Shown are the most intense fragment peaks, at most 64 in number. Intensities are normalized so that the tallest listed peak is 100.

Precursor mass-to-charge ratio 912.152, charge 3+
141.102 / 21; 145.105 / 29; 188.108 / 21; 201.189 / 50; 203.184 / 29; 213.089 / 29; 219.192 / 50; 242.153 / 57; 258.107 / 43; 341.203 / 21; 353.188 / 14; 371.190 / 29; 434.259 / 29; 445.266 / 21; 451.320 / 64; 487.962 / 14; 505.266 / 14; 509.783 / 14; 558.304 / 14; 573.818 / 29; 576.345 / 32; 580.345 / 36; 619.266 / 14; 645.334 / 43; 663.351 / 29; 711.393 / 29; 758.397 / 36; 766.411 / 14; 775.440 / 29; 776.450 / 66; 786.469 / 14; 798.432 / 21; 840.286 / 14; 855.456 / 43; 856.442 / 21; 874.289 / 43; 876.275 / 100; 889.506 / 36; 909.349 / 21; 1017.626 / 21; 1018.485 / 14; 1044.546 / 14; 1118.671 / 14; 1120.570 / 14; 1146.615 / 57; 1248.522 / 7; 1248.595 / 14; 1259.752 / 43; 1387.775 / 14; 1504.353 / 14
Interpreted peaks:
- y1 +K(itraq8), 451.320
- y3 +ME, 711.393
- y4 +S, 798.432
- y5 +G, 855.456
- y8 +ETY, 1248.595
- b1 +(itraq8)-E, 434.259
- b4 +AAS, 663.351
- b5 +I, 776.450
- b8 +LQE, 1146.615
- b10 +LQ, 1387.775
- int. LQE, 371.190
Shortlist:
#1 (itraq8)-EAASILQELQVETYGSMEK(itraq8) - very strong, 99%
Modified residues: an iTRAQ 8-plex tag on the N-terminus and an iTRAQ 8-plex tag on K19
Chemical formula: C105[13C]14H196N28[15N]2O40S
Calculated monoisotopic mass: 2733.4356 Da
Explained intensity: 27%
Bonds covered: 10 of 18
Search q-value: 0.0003

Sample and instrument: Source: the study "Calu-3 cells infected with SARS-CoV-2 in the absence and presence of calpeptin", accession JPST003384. Sample from Homo sapiens. Recorded for this sample: strain: Calu-3; material: cells. For digestion, trypsin was used. Acquisition was done on TripleTOF 5600.